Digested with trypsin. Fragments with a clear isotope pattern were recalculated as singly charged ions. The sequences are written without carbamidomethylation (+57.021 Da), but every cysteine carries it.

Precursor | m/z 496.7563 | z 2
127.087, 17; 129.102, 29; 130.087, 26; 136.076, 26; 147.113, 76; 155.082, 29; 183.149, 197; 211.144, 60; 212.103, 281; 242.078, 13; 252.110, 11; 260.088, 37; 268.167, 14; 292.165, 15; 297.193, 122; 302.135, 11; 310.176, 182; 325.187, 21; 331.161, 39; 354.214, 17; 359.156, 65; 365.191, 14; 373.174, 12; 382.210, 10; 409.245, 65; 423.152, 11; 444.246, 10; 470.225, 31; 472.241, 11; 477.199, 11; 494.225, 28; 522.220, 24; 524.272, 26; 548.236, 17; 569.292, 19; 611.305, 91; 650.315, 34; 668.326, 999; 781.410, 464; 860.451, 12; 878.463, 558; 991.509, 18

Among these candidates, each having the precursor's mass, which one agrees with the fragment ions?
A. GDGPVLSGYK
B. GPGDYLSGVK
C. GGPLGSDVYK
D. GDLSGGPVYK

C

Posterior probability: 0.99
Annotation:
127.087,GP-CO internal
129.102,y1-H2O
130.087,y1-NH3
136.076,Y immonium
147.113,y1
155.082,GP internal
183.149,PL-CO internal
211.144,PL internal
212.103,b3
242.078,GSD-H2O internal
260.088,GSD internal
268.167,GPL internal
292.165,y2-H2O
297.193,a4
302.135,SDV internal
310.176,y2
325.187,b4
354.214,a5
359.156,GSDV internal
373.174,LGSD internal
382.210,b5
409.245,y3
470.225,PLGSD internal
524.272,y4
569.292,PLGSDV internal
611.305,y5
650.315,y6-H2O
668.326,y6
781.410,y7
860.451,y8-H2O
878.463,y8